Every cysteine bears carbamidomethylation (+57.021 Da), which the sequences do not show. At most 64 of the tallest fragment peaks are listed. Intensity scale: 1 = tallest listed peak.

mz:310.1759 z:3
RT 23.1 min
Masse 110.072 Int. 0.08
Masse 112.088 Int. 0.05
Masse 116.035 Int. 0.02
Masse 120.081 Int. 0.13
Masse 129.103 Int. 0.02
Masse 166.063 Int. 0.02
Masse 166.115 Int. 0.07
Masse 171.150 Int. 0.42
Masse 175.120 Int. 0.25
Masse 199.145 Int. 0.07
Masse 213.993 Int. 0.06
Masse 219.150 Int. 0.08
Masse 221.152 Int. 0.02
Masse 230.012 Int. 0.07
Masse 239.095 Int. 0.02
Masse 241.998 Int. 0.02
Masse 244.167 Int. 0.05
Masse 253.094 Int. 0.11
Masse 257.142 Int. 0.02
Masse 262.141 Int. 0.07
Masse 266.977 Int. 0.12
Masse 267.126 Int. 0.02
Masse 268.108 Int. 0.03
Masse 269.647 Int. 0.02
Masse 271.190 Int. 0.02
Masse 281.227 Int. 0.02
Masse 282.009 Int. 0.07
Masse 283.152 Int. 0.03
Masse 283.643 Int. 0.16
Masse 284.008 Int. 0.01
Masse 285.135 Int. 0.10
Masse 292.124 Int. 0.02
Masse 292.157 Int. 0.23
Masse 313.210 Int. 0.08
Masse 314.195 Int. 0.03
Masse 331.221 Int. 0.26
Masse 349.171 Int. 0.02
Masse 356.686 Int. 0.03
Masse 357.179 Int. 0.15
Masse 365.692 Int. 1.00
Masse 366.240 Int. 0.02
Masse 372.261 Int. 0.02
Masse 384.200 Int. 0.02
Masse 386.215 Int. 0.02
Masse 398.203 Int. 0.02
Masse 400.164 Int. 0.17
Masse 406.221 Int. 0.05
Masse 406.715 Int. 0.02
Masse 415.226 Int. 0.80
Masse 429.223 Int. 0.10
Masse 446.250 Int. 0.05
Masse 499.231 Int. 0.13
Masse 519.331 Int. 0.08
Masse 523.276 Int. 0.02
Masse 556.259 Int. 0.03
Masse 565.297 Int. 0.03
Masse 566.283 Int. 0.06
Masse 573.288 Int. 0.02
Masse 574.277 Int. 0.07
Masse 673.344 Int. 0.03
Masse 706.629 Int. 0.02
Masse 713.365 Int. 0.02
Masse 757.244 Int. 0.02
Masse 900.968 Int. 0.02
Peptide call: VVFHDRR [0.99]
Mods: none; Precursor error: +2.1 ppm; Intensity explained: 80%; Order not shown by the fragments: none
Explained peaks:
175.120 y(1)
331.221 y(2)
166.115 y(2)++
446.250 y(3)
292.157 y(4)++
365.692 y(5)++
415.226 y(6)++
199.145 b(2)
313.210 y(2)-H2O
314.195 y(2)-NH3
429.223 y(3)-NH3
565.297 y(4)-H2O
566.283 y(4)-NH3
283.152 y(4)-H2O++
283.643 y(4)-NH3++
356.686 y(5)-H2O++
357.179 y(5)-NH3++
406.221 y(6)-H2O++
406.715 y(6)-NH3++
171.150 a(2)
253.094 internal HD
257.142 internal FH-CO
285.135 internal FH
400.164 internal FHD
499.231 internal VFHD
110.072 immonium H
112.088 immonium R-NH3
120.081 immonium F

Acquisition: Sampled organism(s): Homo sapiens. The digest was prepared with trypsin. Dissociation method: HCD.